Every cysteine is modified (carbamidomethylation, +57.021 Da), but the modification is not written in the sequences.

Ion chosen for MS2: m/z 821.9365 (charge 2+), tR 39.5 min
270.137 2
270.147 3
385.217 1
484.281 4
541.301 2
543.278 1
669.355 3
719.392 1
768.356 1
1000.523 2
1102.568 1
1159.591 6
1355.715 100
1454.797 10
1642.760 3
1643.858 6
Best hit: STVPVGTGDEVEAIIR
Est. probability: 90%
Chemical formula: C70H119N19O26 | Theoretical neutral mass: 1641.8574 Da | Error: +0.7 ppm | Explained intensity: 90% | Backbone bonds with an ion: 4 of 15 | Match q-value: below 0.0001 | Neutral mass: 1641.858 Da | Order taken from the database: S1-T2, P4-V5, T7-R16
Explained peaks:
270.147 → b3-H2O
484.281 → b5
541.301 → b6
543.278 → y10-NH3^2
669.355 → y13-H2O^2
719.392 → y14-NH3^2
1102.568 → y10
1159.591 → y11
1355.715 → y13
1454.797 → y14

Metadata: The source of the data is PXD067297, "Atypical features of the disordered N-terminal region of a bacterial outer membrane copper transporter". The sample was taken from Caulobacter vibrioides NA1000. Experimental condition: strain: NA1000; medium: PYE. enzyme=trypsin. Instrument = timsTOF Pro.